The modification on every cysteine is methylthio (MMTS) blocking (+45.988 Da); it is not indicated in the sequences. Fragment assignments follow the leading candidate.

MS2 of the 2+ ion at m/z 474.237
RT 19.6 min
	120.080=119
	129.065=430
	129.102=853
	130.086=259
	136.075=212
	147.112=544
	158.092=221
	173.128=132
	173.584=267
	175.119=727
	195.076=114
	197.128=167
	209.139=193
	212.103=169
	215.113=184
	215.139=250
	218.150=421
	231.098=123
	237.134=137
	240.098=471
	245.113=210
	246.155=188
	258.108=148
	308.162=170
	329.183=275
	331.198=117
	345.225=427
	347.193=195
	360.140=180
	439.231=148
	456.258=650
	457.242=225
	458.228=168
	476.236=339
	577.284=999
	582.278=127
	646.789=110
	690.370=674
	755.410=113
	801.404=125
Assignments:
147.112,y1 +K
218.150,y2 +A
347.193,y3 +E
476.236,y4 +E
577.284,y5 +T
690.370,y6 +L
258.108,b2 +EQ
129.102,y1-H2O
130.086,y1-NH3
329.183,y3-H2O
458.228,y4-H2O
801.404,y7-NH3
240.098,b2-H2O
360.140,internal TEE
Candidates:
1) EQLTEEAK, 0.99
Mods: none
Molecular formula: C39H66N10O17
Explained intensity: 49%
Cleavages seen: 6 of 7
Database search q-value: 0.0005
Organism: Mus musculus
Residues the ladder does not order: E1-Q2

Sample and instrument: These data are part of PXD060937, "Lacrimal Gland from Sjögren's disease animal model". Biological source: Mus musculus. Sample conditions: material: lacrimal gland; strain: BALB/c; health: healthy control; time: 38 weeks of age; extract: urea lysate, S-Trap tryptic digest. Cleavage enzyme: trypsin. MS/MS on Orbitrap Fusion ETD, fragmentation by HCD.